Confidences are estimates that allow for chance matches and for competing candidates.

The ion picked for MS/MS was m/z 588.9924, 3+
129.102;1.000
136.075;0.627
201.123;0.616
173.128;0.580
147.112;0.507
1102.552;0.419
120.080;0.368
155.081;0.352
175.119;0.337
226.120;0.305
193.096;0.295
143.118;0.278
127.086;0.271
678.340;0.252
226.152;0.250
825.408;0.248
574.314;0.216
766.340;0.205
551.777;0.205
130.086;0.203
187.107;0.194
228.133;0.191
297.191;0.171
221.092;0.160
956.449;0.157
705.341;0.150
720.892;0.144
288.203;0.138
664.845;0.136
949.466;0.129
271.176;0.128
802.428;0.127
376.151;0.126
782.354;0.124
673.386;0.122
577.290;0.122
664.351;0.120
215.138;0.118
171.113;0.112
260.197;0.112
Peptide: GPAVLPKPNVSSEVSQR - 85% or none of these - 15%
Modifications: none
Chemical formula: C76H129N23O25
Mass error: +1.3 ppm
Matched intensity: 22%
Bonds covered: 7 of 16
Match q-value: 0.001
Precursor neutral mass: 1763.955 Da
Fragment annotation: a2 (127.09) | b2 (155.08) | y1 (175.12) | b3 (226.12) | y10++ (551.78) | y12++ (664.35) | y6 (705.34) | y13++ (720.89) | y10 (1102.55)

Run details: Sample from Arabidopsis thaliana. Protein cleavage by trypsin. Mass spectrometer: Orbitrap Exploris 480. Fragmentation method: HCD.